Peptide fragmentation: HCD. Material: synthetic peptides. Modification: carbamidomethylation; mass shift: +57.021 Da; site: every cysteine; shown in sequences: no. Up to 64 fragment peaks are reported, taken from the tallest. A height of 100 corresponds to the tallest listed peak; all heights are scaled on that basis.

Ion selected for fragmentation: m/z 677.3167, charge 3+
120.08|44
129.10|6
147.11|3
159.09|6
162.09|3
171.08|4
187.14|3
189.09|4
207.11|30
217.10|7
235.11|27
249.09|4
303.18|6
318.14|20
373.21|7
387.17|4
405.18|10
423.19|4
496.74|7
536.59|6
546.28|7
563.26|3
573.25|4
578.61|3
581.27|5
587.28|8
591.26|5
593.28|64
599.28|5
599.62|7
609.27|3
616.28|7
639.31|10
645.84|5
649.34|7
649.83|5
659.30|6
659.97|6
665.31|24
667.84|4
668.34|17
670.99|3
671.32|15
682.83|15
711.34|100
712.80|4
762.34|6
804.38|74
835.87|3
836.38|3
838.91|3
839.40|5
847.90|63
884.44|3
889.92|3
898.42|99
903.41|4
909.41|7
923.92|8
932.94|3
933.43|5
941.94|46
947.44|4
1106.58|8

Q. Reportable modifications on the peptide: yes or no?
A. No modifications to list.

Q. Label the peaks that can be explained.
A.
120.08  F immonium
159.09  W immonium
171.08  ST-18 internal
189.09  ST internal
207.11  a2
217.10  b2-18
235.11  b2
303.18  y2
318.14  b3-18
405.18  b4-18
423.19  b4
496.74  y7^2
546.28  y8^2
581.27  a5
591.26  b5-18
599.28  y14^3
599.62  y14^3+i
609.27  b5
639.31  y9^2
671.32  p-18^3
682.83  y10^2
711.34  y11^2
804.38  y12^2
847.90  y13^2
889.92  y14-17^2
898.42  y14^2
932.94  y15-18^2
941.94  y15^2

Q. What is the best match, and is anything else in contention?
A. FSTSWGSWVRCPFEQR
Confidence: confident
Other possibilities: none